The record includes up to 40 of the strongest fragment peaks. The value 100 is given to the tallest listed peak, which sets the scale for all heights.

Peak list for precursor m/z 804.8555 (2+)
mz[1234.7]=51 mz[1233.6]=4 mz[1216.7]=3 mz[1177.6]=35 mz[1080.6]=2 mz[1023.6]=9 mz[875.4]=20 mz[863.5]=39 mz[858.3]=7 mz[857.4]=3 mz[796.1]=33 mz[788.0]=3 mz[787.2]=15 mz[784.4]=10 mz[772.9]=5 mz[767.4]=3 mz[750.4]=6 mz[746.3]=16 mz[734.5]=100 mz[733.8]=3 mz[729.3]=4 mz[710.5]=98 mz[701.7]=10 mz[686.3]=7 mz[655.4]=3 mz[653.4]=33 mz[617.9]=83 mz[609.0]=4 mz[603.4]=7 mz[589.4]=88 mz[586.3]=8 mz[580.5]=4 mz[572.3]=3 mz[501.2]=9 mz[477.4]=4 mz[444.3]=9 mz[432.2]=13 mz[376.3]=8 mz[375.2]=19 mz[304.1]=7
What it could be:
1. [Acetyl]-M[Oxidation]NAGPGC[Carbamidomethyl]EPC[Carbamidomethyl]TK[TMT6plex]: very strong
Modifications: acetylation on the N-terminus, oxidation on M1, carbamidomethylation on C7, carbamidomethylation on C10 and a TMT 6/10/11-plex tag on K12 | Chemical formula: C61[13C]4H106N17[15N]O23S3 | Theoretical neutral mass: 1607.6945 Da | Error: +1.2 ppm | Intensity explained: 89% | Protein: Poly(ADP-ribose) glycohydrolase (PARG, Q86W56) | Protein positions: 1-12 | Protein's organism: Homo sapiens | Order taken from the database: P9-C10
Matched peaks: 304.1 [b2]; 375.2 [b3]; 376.3 [y1]; 432.2 [b4]; 477.4 [y2]; 501.2 [a5]; 580.5 [y8-H2O++]; 586.3 [b6]; 589.4 [y8++]; 609.0 [y9-H2O++]; 617.9 [y9++]; 653.4 [y10++]; 710.5 [y11++]; 729.3 [b7-NH3]; 734.5 [y4]; 746.3 [b7]; 796.1 [parent-H2O++]; 857.4 [b8-H2O]; 858.3 [b8-NH3]; 863.5 [y5]; 875.4 [b8]; 1023.6 [y6]; 1080.6 [y7]; 1177.6 [y8]; 1216.7 [y9-H2O]; 1233.6 [b11]; 1234.7 [y9]

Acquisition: The origin of the sample is Homo sapiens. Enzyme used for proteolysis: trypsin. Setup: Orbitrap Fusion Lumos, CID. MS2 resolution: low (0.5 m/z tolerance).